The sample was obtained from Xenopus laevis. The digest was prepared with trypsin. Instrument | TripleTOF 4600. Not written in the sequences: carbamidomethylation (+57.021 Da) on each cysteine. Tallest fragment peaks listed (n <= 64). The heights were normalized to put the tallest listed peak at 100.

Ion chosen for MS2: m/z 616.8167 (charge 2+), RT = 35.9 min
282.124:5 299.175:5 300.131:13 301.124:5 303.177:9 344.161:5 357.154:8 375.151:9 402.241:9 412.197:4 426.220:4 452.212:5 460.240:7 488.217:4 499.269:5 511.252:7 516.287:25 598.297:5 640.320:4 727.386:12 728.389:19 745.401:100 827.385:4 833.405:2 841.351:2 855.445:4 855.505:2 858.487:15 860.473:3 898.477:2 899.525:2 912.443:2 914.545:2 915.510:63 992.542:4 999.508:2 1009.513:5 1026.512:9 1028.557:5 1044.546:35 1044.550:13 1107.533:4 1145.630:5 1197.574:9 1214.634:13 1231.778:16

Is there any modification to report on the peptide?
No modifications to list.

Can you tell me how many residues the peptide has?
Peptide length = 11 residues.

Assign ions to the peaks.
ion	m/z
y2 +QR	303.177
y3 +V	402.241
y4 +N	516.287
y6 +QT	745.401
y7 +L	858.487
y8 +G	915.510
y9 +E	1044.546
b4	375.151
y4-NH3	499.269
y6-H2O	727.386
y8-NH3	898.477
b9-H2O	912.443

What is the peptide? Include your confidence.
* STEGLQTNVQR (0.99)

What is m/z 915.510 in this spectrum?
The peak at m/z 915.510 comes from y8, that is, the last 8 residues (GLQTNVQR), charge 1+.

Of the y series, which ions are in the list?
y2, y3, y4, y6, y7, y8 and y9.

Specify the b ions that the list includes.
b4.